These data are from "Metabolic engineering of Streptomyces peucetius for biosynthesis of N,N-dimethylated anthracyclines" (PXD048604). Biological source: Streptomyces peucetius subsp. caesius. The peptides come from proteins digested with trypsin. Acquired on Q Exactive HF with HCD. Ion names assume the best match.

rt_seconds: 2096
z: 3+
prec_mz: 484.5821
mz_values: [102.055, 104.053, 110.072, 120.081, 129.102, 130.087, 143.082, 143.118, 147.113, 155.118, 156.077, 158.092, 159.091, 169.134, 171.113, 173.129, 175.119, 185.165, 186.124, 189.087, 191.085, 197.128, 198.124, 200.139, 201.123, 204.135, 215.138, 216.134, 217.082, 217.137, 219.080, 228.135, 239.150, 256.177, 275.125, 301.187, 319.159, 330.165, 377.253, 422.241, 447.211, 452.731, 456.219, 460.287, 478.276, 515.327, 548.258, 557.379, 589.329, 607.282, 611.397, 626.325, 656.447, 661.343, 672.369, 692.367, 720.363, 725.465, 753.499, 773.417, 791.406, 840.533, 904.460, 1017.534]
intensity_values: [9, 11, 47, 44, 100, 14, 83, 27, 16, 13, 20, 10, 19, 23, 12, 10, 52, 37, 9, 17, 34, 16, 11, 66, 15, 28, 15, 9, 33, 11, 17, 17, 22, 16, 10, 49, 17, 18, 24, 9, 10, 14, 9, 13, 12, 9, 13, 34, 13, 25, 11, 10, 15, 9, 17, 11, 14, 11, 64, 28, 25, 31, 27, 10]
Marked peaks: 156.08 y1+, 447.21 y4+, 548.26 y5+, 661.34 y6+, 607.28 b5+, 720.36 b6+, 791.41 b7+, 275.13 y2-H2O+, 102.06 E immonium, 110.07 H immonium, 120.08 F immonium
Possible peptides:
* SRSEFLALTGPHH: 90%
Mods: none
Formula: C64H98N20O19
Intensity explained: 16%
Order not fixed by the main ion series: S1-F5, G10-H12